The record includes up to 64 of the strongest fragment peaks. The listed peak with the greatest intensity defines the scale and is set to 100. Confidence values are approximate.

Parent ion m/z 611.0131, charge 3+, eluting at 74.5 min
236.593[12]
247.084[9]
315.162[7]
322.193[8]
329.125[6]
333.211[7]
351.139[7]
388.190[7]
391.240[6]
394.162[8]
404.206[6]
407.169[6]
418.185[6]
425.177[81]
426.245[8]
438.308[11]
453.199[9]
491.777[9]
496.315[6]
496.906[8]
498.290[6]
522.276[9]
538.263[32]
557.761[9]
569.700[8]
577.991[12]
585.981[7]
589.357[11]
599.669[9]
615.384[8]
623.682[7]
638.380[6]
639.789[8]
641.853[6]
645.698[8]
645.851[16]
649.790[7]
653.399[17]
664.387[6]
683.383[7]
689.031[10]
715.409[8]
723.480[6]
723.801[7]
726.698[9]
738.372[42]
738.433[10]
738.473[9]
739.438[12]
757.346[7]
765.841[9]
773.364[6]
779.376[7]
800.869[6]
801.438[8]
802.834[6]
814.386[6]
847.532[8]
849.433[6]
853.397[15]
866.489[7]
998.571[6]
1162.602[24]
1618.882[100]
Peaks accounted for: 425.177 [y4], 538.263 [y5], 738.372 [y7], 853.397 [y8], 1162.602 [y11], 645.851 [y12^2], 1618.882 [y15], 866.489 [y16^2], 577.991 [y16^3], 407.169 [y4-H2O], 801.438 [y15-NH3^2], 847.532 [b8-H2O], 638.380 [b12-H2O^2], 438.308 [internal-IKPV]
Rank 1: VITNIKPVLDTVLPHDG [0.99]
Modifications: none
Monoisotopic mass: 1830.0251 Da
Precursor error: -4.2 ppm
Share of listed intensity explained: 48%
Backbone bonds with an ion: 8 of 16
From protein: Uncharacterized LOC109058446 (apoa2, A0A8C2GIT7)
Protein positions: 145-161

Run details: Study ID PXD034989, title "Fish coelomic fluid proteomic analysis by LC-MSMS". The protease here was trypsin. The instrument in this experiment was timsTOF Pro.